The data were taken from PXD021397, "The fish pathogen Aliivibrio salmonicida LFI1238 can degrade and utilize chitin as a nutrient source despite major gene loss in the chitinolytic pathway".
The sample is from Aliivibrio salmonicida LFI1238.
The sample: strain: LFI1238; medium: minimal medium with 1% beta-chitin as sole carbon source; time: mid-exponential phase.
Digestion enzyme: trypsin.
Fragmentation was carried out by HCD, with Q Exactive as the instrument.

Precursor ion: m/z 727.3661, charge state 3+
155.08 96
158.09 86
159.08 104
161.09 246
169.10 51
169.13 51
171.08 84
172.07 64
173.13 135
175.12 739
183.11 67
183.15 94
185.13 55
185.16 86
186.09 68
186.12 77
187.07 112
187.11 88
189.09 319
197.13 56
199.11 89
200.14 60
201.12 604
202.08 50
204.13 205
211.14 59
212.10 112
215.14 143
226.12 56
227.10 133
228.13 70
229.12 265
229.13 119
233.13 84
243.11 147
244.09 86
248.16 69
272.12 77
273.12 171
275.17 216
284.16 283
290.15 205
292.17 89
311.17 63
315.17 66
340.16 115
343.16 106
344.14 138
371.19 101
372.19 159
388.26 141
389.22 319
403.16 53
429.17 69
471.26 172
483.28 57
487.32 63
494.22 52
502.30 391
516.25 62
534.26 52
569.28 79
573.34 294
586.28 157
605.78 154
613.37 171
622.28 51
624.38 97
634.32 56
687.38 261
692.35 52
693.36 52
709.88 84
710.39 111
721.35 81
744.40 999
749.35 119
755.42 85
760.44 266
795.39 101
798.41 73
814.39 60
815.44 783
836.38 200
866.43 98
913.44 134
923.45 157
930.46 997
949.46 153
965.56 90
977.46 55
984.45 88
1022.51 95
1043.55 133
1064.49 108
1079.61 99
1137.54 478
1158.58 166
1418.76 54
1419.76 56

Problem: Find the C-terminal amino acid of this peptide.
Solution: R (arginine).

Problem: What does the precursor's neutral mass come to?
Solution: That works out to 2179.076 Da: (m/z − 1.00728) × 3.

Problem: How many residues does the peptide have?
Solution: Residues: 21.

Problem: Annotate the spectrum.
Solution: y1 +R 175.12, y2 +D 290.15, y3 +V 389.22, y4 +L 502.30, y5 +A 573.34, y6 +N 687.38, y7 +G 744.40, y8 +A 815.44, y9 +D 930.46, y10 +I 1043.55, y11 +D 1158.58, y14++ +AGV 693.36, b2 +TS 189.09, b7 795.39, b8 +A 866.43, b9 +G 923.45, b11 +VD 1137.54, b11++ 569.28, y1-NH3 158.09, y2-NH3 273.12, y3-NH3 372.19, y8-NH3 798.41, y9-NH3 913.44, b2-H2O 171.08, b3-H2O 284.16, b4-H2O 371.19, b5-H2O 534.26, a2 161.09, internal-DA-CO 159.08, internal-GN 172.07, internal-SL-CO 173.13, internal-SL-H2O 183.11, internal-AL 185.13, internal-NA 186.09, internal-DA 187.07, internal-SL 201.12, internal-AGV 228.13, internal-DI 229.12, internal-AGN 243.11, internal-DAG 244.09, internal-GVD 272.12, internal-YK 292.17, internal-KDA 315.17, internal-DAGV 343.16, internal-DID 344.14, internal-SYKD 494.22

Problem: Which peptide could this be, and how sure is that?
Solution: TSLSYKDAGVDIDAGNALVDR
Conf.: confident, 99%
Probable second peptide in the scan: KLNSAVFPGGQGGPLMHVIAGK/3 at m/z 726.73, with y2 204.13, y3 275.17, y4 388.26, y5 487.32, b6 613.37, y6 624.38, y7 755.42, b7 760.44, y9 965.56, y11 1079.61, y15 1418.76